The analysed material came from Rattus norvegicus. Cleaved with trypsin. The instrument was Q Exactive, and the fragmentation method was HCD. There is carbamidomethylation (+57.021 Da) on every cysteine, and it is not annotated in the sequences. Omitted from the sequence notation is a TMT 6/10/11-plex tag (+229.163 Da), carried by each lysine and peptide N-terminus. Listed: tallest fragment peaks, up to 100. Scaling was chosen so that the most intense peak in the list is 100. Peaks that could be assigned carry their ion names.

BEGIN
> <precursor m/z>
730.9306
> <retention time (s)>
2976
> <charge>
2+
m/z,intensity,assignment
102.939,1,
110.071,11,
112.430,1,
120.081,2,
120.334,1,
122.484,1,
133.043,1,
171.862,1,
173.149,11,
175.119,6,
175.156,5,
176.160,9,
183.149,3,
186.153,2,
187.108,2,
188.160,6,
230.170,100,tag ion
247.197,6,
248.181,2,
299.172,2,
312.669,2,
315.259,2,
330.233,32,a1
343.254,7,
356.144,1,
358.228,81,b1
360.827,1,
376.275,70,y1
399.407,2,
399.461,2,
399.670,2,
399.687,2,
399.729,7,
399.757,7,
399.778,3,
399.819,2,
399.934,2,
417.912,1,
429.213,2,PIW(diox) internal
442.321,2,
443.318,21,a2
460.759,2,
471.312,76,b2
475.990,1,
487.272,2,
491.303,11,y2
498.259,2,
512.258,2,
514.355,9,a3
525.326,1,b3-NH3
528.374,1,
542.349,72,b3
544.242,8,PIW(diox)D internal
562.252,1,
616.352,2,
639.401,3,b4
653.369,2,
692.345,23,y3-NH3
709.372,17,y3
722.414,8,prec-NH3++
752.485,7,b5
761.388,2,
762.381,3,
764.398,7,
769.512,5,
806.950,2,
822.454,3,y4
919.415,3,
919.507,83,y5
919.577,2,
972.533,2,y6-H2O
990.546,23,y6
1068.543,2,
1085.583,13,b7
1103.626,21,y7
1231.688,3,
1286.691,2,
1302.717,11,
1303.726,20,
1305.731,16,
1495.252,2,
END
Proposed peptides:
#1 QLAPIW(diox)DK 0.90
Mods: dioxidation on W6; Molecular formula: C62[13C]8H111N13[15N]2O18; Precursor error: +1.8 ppm; Explained intensity: 77%; Bond coverage: 7 of 7; Organism: Rattus norvegicus; Measured neutral mass: 1459.847 Da; Residues the ladder does not order: none